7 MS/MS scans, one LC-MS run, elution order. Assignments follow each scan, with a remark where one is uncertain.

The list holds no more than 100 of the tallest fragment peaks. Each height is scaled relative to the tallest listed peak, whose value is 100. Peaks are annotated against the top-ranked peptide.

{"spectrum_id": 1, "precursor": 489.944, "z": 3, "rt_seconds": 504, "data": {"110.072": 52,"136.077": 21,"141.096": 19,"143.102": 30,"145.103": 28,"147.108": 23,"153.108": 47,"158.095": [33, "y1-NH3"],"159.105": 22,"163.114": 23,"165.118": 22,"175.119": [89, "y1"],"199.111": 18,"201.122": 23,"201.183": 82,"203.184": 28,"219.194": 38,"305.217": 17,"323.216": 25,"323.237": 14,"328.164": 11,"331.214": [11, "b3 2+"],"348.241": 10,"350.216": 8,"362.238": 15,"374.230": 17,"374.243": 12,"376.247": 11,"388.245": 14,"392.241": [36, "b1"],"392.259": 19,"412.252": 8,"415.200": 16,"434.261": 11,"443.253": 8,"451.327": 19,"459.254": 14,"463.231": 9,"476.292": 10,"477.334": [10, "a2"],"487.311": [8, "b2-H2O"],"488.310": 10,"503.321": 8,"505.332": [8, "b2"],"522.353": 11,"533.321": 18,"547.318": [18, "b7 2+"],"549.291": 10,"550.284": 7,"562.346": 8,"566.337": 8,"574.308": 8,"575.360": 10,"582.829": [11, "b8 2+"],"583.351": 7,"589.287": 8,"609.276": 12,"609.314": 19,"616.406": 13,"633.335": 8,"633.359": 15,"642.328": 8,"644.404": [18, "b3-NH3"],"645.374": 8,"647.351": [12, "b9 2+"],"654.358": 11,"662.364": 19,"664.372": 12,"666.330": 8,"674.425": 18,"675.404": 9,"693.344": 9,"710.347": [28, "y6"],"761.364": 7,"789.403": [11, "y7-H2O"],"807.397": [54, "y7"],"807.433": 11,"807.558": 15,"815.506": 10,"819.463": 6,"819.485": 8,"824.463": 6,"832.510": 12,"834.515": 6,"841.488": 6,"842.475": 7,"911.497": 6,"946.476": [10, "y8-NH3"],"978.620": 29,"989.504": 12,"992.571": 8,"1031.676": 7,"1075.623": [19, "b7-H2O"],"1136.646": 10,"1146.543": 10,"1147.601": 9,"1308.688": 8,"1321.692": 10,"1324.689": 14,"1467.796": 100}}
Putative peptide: (itraq8)-SIRPTFSAER
Conf.: 90%
Modifications: an iTRAQ 8-plex tag on the N-terminus | Measured neutral mass: 1466.810 Da | Residues whose order the peaks leave open: T5-S7

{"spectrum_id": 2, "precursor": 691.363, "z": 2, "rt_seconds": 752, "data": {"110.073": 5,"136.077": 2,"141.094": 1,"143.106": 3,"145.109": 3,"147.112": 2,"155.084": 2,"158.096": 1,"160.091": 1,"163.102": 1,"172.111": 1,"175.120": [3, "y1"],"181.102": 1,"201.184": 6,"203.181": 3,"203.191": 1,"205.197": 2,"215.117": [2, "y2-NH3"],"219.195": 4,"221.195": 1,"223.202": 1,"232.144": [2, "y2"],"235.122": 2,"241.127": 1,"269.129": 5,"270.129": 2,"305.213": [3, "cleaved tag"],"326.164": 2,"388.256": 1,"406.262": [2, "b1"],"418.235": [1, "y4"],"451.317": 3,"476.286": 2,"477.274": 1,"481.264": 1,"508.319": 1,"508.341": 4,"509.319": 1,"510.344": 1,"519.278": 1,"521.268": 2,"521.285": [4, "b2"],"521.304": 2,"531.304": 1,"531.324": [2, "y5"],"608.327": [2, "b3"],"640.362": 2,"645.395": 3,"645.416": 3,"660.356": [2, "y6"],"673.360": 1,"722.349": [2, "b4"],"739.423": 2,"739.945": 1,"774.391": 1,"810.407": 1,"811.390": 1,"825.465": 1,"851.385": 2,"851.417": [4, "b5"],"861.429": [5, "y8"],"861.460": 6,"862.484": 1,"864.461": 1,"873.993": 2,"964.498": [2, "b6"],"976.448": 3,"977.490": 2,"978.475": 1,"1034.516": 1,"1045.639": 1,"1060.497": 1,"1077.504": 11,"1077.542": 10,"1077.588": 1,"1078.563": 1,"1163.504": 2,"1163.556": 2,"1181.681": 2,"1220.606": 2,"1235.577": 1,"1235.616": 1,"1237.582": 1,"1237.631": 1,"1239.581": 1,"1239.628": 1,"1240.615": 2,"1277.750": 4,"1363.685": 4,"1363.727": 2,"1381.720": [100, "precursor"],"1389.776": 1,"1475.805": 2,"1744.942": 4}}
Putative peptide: (itraq8)-TDSNEISVGR
Conf.: 90%
Modifications: an iTRAQ 8-plex tag on the N-terminus | Source protein: Lectin (Ahy_B09g098987, A0A444XSL0) | Residues: 57-66 | Protein's organism: Arachis hypogaea | Measured neutral mass: 1380.711 Da | Residues whose order the peaks leave open: S7-V8

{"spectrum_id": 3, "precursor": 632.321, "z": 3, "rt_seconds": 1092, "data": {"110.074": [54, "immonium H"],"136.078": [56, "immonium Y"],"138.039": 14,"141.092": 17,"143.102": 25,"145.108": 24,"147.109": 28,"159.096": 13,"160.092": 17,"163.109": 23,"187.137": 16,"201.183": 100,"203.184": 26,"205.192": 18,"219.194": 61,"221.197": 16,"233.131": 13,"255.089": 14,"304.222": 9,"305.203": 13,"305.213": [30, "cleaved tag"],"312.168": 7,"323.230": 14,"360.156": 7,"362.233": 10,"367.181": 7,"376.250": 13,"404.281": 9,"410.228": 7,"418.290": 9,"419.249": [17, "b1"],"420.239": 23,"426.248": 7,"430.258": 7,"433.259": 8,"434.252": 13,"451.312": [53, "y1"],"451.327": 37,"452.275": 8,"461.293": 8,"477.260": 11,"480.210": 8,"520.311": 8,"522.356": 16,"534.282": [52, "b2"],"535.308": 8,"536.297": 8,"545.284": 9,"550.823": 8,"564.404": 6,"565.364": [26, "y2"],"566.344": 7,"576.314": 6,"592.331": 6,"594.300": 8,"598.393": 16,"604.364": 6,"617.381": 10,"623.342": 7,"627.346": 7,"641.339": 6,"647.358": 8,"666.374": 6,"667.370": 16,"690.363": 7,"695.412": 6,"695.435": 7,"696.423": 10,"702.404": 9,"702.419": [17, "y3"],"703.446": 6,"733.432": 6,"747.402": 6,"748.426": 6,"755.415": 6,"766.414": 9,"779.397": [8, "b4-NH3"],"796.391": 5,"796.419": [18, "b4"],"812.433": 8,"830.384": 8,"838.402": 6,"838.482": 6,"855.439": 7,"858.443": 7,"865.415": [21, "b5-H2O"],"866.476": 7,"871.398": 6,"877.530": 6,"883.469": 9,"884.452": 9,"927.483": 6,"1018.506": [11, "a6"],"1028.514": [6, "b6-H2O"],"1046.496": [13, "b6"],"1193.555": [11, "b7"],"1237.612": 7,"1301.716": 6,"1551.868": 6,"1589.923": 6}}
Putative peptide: (itraq8)-NDVYSYFHNK(itraq8)
Conf.: 90%
Modifications: an iTRAQ 8-plex tag on the N-terminus and an iTRAQ 8-plex tag on K10 | Source protein: Leucine-rich repeat-containing N-terminal plant-type domain-containing protein (Ahy_A06g026677, A0A445CLA4) | Residues: 314-323 | Protein's organism: Arachis hypogaea | Measured neutral mass: 1893.941 Da | Residues whose order the peaks leave open: V3-Y4, S5-Y6

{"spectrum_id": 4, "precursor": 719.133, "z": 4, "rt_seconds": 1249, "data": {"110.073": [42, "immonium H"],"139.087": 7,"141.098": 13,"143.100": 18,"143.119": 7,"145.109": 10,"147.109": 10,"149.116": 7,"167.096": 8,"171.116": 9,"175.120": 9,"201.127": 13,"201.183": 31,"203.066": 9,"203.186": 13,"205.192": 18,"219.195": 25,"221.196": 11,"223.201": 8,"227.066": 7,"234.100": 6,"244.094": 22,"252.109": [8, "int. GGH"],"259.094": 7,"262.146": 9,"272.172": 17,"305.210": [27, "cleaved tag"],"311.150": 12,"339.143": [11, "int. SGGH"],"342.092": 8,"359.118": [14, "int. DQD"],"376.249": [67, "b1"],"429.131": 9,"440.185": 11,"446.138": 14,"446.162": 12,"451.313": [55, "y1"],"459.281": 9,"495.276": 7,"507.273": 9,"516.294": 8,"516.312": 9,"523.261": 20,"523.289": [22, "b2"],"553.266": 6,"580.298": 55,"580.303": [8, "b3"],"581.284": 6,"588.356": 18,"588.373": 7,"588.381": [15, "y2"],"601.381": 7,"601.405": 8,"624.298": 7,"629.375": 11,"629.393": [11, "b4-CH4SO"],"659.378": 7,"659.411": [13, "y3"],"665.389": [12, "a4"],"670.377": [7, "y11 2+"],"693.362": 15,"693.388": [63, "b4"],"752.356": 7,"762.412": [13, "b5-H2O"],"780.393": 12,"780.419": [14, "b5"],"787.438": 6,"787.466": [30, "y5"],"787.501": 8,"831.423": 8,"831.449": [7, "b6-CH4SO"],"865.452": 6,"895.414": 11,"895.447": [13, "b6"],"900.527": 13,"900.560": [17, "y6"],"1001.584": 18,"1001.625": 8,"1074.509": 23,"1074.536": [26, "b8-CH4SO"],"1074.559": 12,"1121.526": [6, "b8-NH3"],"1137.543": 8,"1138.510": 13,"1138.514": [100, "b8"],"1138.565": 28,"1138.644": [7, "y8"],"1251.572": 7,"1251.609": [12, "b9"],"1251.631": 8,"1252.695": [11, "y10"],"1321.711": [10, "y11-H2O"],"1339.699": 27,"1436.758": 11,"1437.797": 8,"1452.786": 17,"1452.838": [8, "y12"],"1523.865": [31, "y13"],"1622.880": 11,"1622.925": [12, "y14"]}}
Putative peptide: (itraq8)-AM(ox)GLSDQDIVALSGGHTLGAAHK(itraq8)
Conf.: 99%
Modifications: an iTRAQ 8-plex tag on the N-terminus, oxidation on M2 and an iTRAQ 8-plex tag on K23 | Measured neutral mass: 2872.503 Da | Residues whose order the peaks leave open: Q7-D8, H16-T17, G19-A20

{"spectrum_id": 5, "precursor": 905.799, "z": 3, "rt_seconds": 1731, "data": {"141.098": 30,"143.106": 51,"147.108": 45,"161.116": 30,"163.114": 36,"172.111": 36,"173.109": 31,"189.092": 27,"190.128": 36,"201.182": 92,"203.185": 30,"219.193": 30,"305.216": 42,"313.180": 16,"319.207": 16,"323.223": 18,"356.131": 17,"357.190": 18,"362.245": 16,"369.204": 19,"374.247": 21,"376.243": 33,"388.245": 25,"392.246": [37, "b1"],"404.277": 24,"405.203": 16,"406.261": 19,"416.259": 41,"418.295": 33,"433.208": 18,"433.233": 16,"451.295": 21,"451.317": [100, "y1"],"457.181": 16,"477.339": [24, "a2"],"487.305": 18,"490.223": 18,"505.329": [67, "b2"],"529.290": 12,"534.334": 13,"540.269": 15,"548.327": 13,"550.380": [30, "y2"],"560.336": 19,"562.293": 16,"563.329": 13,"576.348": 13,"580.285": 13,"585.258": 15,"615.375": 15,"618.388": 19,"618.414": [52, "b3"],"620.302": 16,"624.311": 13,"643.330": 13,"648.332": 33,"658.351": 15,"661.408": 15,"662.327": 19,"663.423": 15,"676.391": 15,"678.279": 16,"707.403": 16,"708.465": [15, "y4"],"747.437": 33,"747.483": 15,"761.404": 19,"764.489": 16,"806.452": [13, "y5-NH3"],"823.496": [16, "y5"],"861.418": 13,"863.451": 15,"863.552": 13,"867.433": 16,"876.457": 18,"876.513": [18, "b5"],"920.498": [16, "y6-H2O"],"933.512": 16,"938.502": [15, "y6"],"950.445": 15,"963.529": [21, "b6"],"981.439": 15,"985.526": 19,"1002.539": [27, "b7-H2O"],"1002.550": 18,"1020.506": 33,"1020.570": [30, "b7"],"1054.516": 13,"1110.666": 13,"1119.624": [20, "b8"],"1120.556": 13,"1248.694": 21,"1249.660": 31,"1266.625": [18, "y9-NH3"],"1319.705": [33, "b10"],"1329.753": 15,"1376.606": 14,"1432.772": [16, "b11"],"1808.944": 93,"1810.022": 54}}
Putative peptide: (itraq8)-SLIEESGVEAIDTEDDGTVK(itraq8)
Conf.: 50%
Alternatives: (itraq8)-SIIEESGVEAIDTEDDGTVK(itraq8), 50%
Measured neutral mass: 2714.375 Da

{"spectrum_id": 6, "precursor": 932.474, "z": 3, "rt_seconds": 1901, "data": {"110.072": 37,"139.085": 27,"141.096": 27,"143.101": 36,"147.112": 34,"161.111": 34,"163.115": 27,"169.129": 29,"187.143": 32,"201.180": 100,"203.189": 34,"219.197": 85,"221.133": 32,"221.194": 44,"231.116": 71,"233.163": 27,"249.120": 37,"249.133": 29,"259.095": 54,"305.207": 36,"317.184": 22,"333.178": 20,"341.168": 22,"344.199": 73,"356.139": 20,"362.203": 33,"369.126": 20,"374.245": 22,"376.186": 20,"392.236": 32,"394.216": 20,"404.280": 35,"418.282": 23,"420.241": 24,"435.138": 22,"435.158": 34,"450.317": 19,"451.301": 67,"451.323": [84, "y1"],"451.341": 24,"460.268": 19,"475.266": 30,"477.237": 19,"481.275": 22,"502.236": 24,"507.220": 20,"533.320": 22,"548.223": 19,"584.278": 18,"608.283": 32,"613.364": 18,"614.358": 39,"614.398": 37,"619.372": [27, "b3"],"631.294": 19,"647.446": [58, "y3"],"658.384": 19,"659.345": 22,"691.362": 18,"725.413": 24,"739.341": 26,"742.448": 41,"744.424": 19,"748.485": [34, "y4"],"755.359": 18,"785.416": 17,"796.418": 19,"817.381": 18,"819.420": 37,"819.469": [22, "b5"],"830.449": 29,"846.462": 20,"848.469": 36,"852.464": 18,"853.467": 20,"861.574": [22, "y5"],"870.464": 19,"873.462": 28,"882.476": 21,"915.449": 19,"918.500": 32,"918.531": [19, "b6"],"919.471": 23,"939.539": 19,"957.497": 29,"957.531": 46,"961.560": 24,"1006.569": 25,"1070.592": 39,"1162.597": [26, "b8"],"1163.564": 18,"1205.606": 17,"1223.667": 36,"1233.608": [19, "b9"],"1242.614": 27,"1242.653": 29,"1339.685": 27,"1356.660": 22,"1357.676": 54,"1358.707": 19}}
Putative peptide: (itraq8)-NVTAEVEDAENDDDILTPVK(itraq8)
Conf.: 90%
Modifications: an iTRAQ 8-plex tag on the N-terminus and an iTRAQ 8-plex tag on K20 | Measured neutral mass: 2794.400 Da | Residues whose order the peaks leave open: N1-T3, A4-E5, E7-D8, E10-I15, P18-V19

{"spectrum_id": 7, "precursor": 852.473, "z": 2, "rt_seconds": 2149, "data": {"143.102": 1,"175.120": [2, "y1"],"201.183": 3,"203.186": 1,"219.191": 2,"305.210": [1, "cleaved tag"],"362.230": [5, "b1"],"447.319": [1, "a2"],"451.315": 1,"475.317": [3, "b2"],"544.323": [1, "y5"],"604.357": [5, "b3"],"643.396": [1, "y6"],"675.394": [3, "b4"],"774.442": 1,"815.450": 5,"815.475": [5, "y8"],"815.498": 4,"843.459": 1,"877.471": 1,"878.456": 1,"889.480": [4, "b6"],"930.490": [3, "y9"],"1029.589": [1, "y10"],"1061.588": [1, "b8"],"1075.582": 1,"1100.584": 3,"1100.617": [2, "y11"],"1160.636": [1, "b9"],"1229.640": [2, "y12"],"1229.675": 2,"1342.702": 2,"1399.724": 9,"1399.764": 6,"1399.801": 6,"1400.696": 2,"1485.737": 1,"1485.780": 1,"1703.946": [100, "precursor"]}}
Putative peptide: (itraq8)-GLEAVDTAVGQLAR
Conf.: 99%
Modifications: an iTRAQ 8-plex tag on the N-terminus | Source protein: Metalloenzyme domain-containing protein (Ahy_A04g017392, A0A445DAV0) | Residues: 378-391 | Protein's organism: Arachis hypogaea | Measured neutral mass: 1702.931 Da | Residues whose order the peaks leave open: T7-A8, G10-A13

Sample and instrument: Taxonomy: Arachis hypogaea. Conditions of this sample: run type: fraction series; material: shell; extract: high-pH reversed-phase peptide fraction; itraq channels: mixed treatment conditions. The sample was digested using trypsin. Measurements were performed with TripleTOF 5600 as the instrument.